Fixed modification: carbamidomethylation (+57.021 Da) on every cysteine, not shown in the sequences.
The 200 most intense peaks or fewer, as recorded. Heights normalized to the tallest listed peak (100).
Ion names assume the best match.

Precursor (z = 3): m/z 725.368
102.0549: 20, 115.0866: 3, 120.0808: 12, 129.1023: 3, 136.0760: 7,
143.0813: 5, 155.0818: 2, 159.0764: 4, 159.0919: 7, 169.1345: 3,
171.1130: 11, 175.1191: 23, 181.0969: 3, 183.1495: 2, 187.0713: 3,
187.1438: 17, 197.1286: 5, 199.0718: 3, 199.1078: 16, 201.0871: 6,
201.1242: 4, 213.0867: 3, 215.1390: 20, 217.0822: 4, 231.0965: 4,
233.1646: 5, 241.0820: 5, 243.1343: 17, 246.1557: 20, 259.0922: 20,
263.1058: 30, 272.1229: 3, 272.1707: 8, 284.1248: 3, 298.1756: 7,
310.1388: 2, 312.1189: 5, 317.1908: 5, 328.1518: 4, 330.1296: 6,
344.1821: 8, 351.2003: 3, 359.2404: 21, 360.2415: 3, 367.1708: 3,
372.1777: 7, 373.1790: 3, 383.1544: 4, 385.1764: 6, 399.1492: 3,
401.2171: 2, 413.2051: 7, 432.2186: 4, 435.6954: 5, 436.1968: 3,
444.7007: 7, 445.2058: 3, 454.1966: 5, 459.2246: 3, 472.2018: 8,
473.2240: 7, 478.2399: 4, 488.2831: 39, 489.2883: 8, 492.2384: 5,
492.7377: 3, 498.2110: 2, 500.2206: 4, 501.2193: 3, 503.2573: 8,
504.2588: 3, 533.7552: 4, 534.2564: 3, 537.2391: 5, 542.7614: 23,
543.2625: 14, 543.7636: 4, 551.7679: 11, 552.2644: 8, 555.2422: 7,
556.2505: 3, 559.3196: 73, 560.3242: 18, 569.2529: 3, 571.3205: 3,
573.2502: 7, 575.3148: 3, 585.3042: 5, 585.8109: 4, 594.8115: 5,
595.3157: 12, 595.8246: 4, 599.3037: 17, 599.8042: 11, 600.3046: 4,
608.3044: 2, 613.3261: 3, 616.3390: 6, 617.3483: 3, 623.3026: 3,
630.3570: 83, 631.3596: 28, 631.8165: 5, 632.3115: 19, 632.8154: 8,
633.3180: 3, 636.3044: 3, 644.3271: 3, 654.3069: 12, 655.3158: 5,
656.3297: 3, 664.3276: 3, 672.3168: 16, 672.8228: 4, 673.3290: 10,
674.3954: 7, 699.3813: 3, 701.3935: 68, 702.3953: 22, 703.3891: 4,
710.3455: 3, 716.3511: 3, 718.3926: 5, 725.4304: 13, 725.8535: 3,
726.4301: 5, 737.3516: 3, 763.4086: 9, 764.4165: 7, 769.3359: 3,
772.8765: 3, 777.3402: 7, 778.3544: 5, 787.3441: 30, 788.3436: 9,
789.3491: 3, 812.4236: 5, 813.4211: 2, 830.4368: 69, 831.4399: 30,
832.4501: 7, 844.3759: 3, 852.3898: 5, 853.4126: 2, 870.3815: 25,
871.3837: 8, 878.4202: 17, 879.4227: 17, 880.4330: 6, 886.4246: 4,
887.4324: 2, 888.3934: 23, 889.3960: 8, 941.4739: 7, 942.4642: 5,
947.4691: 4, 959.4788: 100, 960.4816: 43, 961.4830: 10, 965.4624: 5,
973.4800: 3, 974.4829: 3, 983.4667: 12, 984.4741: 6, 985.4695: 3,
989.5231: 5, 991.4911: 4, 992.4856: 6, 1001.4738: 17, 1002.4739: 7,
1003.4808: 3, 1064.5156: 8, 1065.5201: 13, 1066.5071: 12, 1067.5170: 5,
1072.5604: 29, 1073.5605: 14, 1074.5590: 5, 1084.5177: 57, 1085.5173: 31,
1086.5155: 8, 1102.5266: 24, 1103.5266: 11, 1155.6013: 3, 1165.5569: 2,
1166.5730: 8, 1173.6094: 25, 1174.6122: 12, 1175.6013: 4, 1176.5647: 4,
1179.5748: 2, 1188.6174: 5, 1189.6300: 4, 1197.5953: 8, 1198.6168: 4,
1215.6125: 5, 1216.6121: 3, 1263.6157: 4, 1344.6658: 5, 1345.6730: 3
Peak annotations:
175.1191,y1 +R
246.1557,y2 +A
359.2404,y3 +L
488.2831,y4 +E
559.3196,y5 +A
630.3570,y6 +A
701.3935,y7 +A
351.2003,y7 2+
830.4368,y8 +E
959.4788,y9 +E
1072.5604,y10 +I
1173.6094,y11 +T
199.1078,b2 +PT
328.1518,b3 +E
472.2018,b5 +GS
573.2502,b6 +T
672.3168,b7 +V
787.3441,b8 +D
888.3934,b9 +T
1001.4738,b10 +L
1102.5266,b11 +T
1215.6125,b12 +I
613.3261,y6-NH3
812.4236,y8-H2O
941.4739,y9-H2O
1155.6013,y11-H2O
181.0969,b2-H2O
310.1388,b3-H2O
454.1966,b5-H2O
555.2422,b6-H2O
654.3069,b7-H2O
769.3359,b8-H2O
870.3815,b9-H2O
983.4667,b10-H2O
1084.5177,b11-H2O
1197.5953,b12-H2O
171.1130,a2
644.3271,a7
973.4800,a10
115.0866,int. AA-CO
143.0813,int. AA
159.0764,int. EG-CO
187.0713,int. EG
187.1438,int. TL-CO
197.1286,int. TL-H2O
199.0718,int. DT-H2O
201.0871,int. EA
201.1242,int. TV
213.0867,int. TE-H2O
215.1390,int. TL
217.0822,int. DT
231.0965,int. TE
241.0820,int. EE-H2O
243.1343,int. IE
259.0922,int. EE
272.1229,int. EAA
312.1189,int. EEA-H2O
330.1296,int. EEA
344.1821,int. TIE
372.1777,int. IEE
473.2240,int. TIEE
102.0549,immonium E
360.2415,y3 iso1
373.1790,int. IEE iso1
489.2883,y4 iso1
556.2505,b6-H2O iso1
560.3242,y5 iso1
631.3596,y6 iso1
655.3158,b7-H2O iso1
702.3953,y7 iso1
788.3436,b8 iso1
789.3491,b8 iso2
813.4211,y8-H2O iso1
831.4399,y8 iso1
832.4501,y8 iso2
871.3837,b9-H2O iso1
889.3960,b9 iso1
960.4816,y9 iso1
961.4830,y9 iso2
974.4829,a10 iso1
984.4741,b10-H2O iso1
985.4695,b10-H2O iso2
1002.4739,b10 iso1
1003.4808,b10 iso2
1073.5605,y10 iso1
1074.5590,y10 iso2
1085.5173,b11-H2O iso1
1086.5155,b11-H2O iso2
1103.5266,b11 iso1
1174.6122,y11 iso1
1216.6121,b12 iso1
Leading candidate: PTEGSTVDTLTIEEAAAELAR (secure, 99%)
Modifications: none | Share of listed intensity explained: 68% | Cleavages seen: 18 of 20 | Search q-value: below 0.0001

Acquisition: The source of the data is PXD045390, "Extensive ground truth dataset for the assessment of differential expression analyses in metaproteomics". The digesting enzyme was trypsin. Fragmentation by HCD; spectra measured on Orbitrap Exploris 480.